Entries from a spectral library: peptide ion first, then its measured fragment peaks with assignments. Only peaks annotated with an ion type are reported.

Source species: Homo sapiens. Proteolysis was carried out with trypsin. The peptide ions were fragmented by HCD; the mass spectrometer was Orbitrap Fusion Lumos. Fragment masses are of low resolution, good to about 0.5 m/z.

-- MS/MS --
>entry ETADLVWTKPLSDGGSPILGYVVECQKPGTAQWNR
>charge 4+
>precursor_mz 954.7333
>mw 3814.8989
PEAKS
- {"mz": 929.44, "int": 100.0} "y8"
- {"mz": 1386.98, "int": 74.2} "y26++"
- {"mz": 1080.35, "int": 52.5} "y19++"
- {"mz": 930.44, "int": 51.7} "y8 isotope"
- {"mz": 918.62, "int": 48.6} "y16++"
- {"mz": 399.18, "int": 44.9} "b4-H2O"
- {"mz": 1180.86, "int": 31.2} "y22++"
- {"mz": 1063.43, "int": 30.5} "y29+++"
- {"mz": 512.21, "int": 24.7} "b5-H2O"
- {"mz": 1288.61, "int": 22.2} "y11"
- {"mz": 417.20, "int": 21.9} "b4"
- {"mz": 1123.65, "int": 21.2} "y20++ or b10-H2O"
- {"mz": 1417.66, "int": 19.7} "y12"
- {"mz": 530.17, "int": 19.3} "b5"
- {"mz": 213.12, "int": 18.8} "b2-H2O"
- {"mz": 1057.56, "int": 17.7} "y9"
- {"mz": 1418.67, "int": 17.0} "y12 isotope"
- {"mz": 629.33, "int": 15.3} "b6"
- {"mz": 1289.62, "int": 13.9} "y11 isotope"
- {"mz": 1238.38, "int": 13.5} "y23++"
- {"mz": 808.56, "int": 13.3} "y14++"
- {"mz": 1517.75, "int": 13.1} "y13 isotope"
- {"mz": 400.13, "int": 12.5} "b4-H2O isotope"
- {"mz": 1058.53, "int": 12.1} "y9 isotope"
- {"mz": 1516.73, "int": 11.9} "y13"
- {"mz": 284.10, "int": 10.8} "b3-H2O"
- {"mz": 203.16, "int": 10.7} "a2"
- {"mz": 1281.58, "int": 10.3} "y24++"
Posterior probability: 99%

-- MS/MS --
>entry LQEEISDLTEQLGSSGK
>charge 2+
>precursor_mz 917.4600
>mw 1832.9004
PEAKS
- {"mz": 1221.59, "int": 100.0} "y12"
- {"mz": 242.19, "int": 58.7} "b2"
- {"mz": 1222.55, "int": 53.4} "y12 isotope"
- {"mz": 1592.67, "int": 50.9} "y15"
- {"mz": 1334.67, "int": 44.9} "y13"
- {"mz": 906.50, "int": 38.0} "y9"
- {"mz": 435.19, "int": 36.7} "y5"
- {"mz": 1134.52, "int": 34.2} "y11"
- {"mz": 500.27, "int": 32.8} "b4"
- {"mz": 1593.72, "int": 26.5} "y15 isotope"
- {"mz": 548.30, "int": 26.4} "y6"
- {"mz": 1463.72, "int": 25.6} "y14"
- {"mz": 1335.68, "int": 23.0} "y13 isotope"
- {"mz": 1019.53, "int": 23.0} "y10"
- {"mz": 371.14, "int": 22.5} "b3"
- {"mz": 805.37, "int": 19.3} "y8"
- {"mz": 676.44, "int": 19.0} "y7"
- {"mz": 378.10, "int": 16.3} "y4"
- {"mz": 1135.43, "int": 16.0} "y11 isotope"
- {"mz": 1203.59, "int": 15.4} "y12-H2O"
- {"mz": 225.14, "int": 14.2} "b2-NH3"
- {"mz": 354.15, "int": 13.8} "b3-NH3"
- {"mz": 501.43, "int": 12.3} "b4 isotope"
- {"mz": 291.10, "int": 11.8} "y3"
- {"mz": 482.13, "int": 11.4} "b4-H2O"
- {"mz": 1464.76, "int": 11.3} "y14 isotope"
- {"mz": 214.17, "int": 10.3} "a2"
- {"mz": 1020.47, "int": 9.1} "y10 isotope"
- {"mz": 907.39, "int": 8.8} "y9 isotope"
- {"mz": 1445.66, "int": 8.0} "y14-H2O"
- {"mz": 353.12, "int": 7.6} "b3-H2O"
- {"mz": 472.18, "int": 7.2} "a4"
- {"mz": 806.35, "int": 7.0} "y8 isotope"
- {"mz": 204.22, "int": 6.6} "y2"
- {"mz": 1316.71, "int": 6.5} "y13-H2O"
Posterior probability: 99%